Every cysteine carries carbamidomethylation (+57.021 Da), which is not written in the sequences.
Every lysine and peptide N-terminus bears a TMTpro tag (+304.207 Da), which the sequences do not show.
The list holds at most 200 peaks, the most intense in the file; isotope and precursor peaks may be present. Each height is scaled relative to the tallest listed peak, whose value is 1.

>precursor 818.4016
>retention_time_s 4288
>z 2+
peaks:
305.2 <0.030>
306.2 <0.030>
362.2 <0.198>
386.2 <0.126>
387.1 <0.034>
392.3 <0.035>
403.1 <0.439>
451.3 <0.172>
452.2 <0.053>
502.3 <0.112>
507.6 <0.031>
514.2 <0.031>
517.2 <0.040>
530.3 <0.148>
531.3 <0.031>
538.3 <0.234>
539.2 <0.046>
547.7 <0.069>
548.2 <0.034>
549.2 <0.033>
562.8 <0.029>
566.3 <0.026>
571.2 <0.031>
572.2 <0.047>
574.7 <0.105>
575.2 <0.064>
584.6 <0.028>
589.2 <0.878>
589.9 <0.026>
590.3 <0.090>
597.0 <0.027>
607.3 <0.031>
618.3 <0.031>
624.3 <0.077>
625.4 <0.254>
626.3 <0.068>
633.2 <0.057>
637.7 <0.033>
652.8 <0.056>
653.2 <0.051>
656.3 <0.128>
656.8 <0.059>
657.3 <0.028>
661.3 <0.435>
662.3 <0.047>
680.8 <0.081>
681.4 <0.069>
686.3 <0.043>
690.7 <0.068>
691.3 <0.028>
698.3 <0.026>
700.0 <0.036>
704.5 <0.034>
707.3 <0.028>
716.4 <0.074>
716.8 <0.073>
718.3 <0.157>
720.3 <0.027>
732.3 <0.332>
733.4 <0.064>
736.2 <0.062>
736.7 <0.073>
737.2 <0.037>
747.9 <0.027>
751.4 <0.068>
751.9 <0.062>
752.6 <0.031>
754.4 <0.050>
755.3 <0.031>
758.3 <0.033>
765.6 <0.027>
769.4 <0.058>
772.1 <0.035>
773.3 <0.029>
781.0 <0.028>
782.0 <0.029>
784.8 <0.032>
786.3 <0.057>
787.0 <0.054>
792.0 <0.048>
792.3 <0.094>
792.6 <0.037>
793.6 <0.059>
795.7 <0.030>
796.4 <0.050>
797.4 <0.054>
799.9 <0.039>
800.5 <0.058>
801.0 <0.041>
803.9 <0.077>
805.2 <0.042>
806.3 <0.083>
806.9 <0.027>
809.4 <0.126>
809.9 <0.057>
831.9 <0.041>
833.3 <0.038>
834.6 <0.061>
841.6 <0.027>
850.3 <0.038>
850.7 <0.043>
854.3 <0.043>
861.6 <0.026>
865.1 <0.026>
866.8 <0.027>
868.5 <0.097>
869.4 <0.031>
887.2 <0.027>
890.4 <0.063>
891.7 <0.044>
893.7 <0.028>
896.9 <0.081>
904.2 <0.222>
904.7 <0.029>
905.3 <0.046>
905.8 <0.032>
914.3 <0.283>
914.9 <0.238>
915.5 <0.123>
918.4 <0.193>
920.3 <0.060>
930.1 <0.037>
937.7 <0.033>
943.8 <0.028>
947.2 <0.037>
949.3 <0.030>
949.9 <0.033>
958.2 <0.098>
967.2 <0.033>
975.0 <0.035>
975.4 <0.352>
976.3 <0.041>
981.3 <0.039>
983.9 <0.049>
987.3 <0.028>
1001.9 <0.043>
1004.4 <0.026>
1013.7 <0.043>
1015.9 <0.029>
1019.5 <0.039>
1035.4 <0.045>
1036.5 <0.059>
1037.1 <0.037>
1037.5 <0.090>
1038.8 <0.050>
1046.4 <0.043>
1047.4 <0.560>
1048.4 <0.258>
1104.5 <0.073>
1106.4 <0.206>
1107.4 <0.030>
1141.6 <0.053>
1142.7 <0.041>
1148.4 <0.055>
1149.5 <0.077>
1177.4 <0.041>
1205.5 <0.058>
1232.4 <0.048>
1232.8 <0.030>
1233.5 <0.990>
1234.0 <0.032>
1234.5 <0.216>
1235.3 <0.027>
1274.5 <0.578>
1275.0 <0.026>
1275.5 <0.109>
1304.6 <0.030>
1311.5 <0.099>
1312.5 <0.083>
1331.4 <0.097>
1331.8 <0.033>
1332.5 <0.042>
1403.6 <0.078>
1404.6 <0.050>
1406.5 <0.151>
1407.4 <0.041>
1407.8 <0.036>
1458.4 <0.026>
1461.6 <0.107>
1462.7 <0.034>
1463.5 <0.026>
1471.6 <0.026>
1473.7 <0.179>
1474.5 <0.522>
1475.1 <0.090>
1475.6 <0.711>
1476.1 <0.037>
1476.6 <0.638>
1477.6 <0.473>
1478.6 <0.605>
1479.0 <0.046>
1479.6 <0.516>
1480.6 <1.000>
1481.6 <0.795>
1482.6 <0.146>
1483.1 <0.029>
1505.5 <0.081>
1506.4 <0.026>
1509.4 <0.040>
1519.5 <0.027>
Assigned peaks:
y2	306.2
b1	362.2
y3-NH3	386.2
y3-NH3 isotope	387.1
y3	403.1
a3	502.3
y4-H2O	514.2
b3	530.3
b3 isotope	531.3
y5-H2O	571.2
y5-NH3	572.2
y5	589.2
b4	661.3
b4 isotope	662.3
y6	718.3
b5	732.3
b5 isotope	733.4
prec-H2O++	809.4
y7	904.2
b6	918.4
y8	975.4
y8 isotope	976.3
b7	1047.4
b7 isotope	1048.4
b8	1104.5
y9	1106.4
y9 isotope	1107.4
y10	1177.4
b9	1233.5
y11	1274.5
b11	1461.6
b11 isotope	1462.7
Putative peptide: GPAMAWEGEPMR
Confidence: 99%
Chemical formula: C65[13C]7H111N17[15N]2O20S2 | Theoretical neutral mass: 1634.7870 Da | Mass error: +1.0 ppm | Cleavages seen: 11 of 11 | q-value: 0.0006

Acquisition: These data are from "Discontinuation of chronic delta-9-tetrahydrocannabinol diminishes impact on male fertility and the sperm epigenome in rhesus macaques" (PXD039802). organism=Macaca mulatta. The proteins underwent trypsin digestion. What were the spectra measured on? Orbitrap Fusion. Fragment tolerance: 0.5 m/z.